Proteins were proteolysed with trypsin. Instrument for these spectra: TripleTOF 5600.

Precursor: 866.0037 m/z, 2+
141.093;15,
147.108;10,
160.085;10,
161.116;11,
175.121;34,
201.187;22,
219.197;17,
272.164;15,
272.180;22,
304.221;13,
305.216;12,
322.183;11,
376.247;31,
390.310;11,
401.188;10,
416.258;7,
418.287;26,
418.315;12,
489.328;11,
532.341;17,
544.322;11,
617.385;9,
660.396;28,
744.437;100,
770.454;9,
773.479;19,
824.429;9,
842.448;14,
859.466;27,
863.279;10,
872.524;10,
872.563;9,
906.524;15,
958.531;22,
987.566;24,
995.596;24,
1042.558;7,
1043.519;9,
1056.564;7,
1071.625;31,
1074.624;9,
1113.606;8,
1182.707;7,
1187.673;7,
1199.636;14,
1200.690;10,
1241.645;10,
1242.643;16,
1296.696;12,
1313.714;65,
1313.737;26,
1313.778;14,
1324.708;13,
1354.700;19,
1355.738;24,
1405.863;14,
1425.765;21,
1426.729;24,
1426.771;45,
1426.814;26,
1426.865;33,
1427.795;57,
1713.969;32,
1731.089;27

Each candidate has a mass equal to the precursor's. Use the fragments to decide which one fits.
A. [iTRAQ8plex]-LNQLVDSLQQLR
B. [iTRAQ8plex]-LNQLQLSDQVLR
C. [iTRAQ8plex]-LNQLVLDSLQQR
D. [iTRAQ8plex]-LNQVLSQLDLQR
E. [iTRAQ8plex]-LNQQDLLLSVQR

Best fit: A
Count the b and y ions that match: 15 for A, 7 for B, 11 for C, 8 for D and 5 for E.

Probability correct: 99%
Annotation:
175.121: y1
416.258: y3
532.341: b2
544.322: y4
660.396: b3
744.437: y6
773.479: b4
842.448: y7-NH3
859.466: y7
872.563: b5
958.531: y8
987.566: b6
1071.625: y9
1074.624: b7
1187.673: b8
1296.696: y11-NH3
1313.714: y11
1426.771: b10-NH3